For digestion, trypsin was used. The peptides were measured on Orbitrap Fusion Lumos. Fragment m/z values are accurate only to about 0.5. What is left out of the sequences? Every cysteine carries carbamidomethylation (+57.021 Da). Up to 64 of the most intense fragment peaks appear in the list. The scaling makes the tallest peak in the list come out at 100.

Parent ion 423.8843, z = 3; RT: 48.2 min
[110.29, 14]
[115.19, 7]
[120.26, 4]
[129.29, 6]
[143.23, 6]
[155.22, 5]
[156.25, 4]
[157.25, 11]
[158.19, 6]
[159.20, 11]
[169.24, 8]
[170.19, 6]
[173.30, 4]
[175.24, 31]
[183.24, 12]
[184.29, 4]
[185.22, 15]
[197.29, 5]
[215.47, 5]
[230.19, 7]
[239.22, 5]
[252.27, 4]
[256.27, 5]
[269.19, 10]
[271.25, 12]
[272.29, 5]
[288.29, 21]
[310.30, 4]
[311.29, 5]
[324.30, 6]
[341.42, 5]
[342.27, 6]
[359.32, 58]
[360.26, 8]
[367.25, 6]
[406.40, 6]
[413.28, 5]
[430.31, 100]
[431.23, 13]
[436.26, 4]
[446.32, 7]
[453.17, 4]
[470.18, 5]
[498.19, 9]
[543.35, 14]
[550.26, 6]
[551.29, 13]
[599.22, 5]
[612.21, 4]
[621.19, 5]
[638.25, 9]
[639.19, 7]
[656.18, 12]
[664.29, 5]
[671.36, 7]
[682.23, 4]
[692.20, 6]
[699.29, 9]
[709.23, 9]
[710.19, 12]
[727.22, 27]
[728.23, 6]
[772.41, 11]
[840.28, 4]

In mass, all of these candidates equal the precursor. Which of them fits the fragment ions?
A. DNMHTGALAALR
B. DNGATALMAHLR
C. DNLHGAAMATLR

Option A, DNMHTGALAALR. Compare the matched b and y ions: 15 for A, 4 for B and 5 for C.

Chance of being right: 99%
Fragment assignments: 110.29 = immonium H, 157.25 = y1-H2O, 175.24 = y1, 230.19 = b2, 271.25 = y2-NH3, 288.29 = y2, 359.32 = y3, 360.26 = y3 M+1, 413.28 = y4-NH3, 430.31 = y4, 431.23 = y4 M+1, 498.19 = b4, 543.35 = y5, 599.22 = b5, 638.25 = b6-H2O, 656.18 = b6, 671.36 = y7, 709.23 = b7-H2O, 727.22 = b7, 728.23 = b7 M+1, 772.41 = y8, 840.28 = b8